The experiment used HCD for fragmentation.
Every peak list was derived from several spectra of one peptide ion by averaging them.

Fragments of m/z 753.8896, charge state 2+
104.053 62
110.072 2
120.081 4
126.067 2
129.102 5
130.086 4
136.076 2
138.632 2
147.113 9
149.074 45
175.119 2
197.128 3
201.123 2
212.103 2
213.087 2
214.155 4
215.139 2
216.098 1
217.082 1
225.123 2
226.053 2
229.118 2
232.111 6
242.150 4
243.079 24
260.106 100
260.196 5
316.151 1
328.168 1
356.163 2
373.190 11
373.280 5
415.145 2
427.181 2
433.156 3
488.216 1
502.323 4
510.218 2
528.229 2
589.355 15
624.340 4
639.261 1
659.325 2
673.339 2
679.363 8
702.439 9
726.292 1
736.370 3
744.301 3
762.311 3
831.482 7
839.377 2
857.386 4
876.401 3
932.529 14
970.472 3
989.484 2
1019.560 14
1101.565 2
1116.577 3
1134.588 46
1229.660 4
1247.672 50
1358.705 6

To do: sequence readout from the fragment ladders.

The uncharged mass of the precursor at m/z 753.8896 (2+) is 1505.765 Da.

In the y series, reading runs from the C-terminus and begins at water plus a proton (19.018):
y1 147.113: +128.095 = K
y2 260.196: +113.083 = L/I
y3 373.280: +113.084 = L/I
y4 502.323: +129.043 = E
y5 589.355: +87.032 = S
y6 702.439: +113.084 = L/I
y7 831.482: +129.043 = E
y8 932.529: +101.047 = T
y9 1019.560: +87.031 = S
y10 1134.588: +115.028 = a gap consistent with D
y11 1247.672: +113.084 = L/I
Going from the last y ion to the whole peptide (MH+): 259.10 = perhaps C + R, or M + Q (order unknown)

b series (read from the N-terminus; start 1.007, a proton):
b2 260.106: +259.099 = perhaps C + R, or M + Q (order unknown)
b3 373.190: +113.084 = L/I
b4 488.216: +115.026 = a gap consistent with D

What the steps support is <gap 259.099>L<gap 115.026>STELSELLK; they leave the rest open. Read L as L or I.

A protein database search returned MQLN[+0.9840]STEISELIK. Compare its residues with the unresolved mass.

- MQ: calculated 259.099, observed 259.099
- N[+0.9840]: calculated 115.027, observed 115.026
Whole peptide: calculated 1505.765 Da, measured 1505.765.

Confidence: confident
Annotation: 104.053 [imm(M)] | 129.102 [y1-H2O] | 130.086 [y1-NH3] | 147.113 [y1] | 201.123 [internal IS] | 214.155 [internal QL-CO] | 217.082 [internal SE] | 229.118 [internal LN[+0.9840]] | 232.111 [a2] | 242.150 [internal QL] | 243.079 [b2-NH3] | 260.106 [b2] | 260.196 [y2] | 316.151 [internal LN[+0.9840]S] | 356.163 [b3-NH3] | 373.190 [b3] | 373.280 [y3] | 433.156 [internal N[+0.9840]STE] | 488.216 [b4] | 502.323 [y4] | 589.355 [y5] | 624.340 [y11++] | 679.363 [y12-H2O++] | 702.439 [y6] | 831.482 [y7] | 932.529 [y8] | 1019.560 [y9] | 1116.577 [y10-H2O] | 1134.588 [y10] | 1229.660 [y11-H2O] | 1247.672 [y11] | 1358.705 [y12-NH3]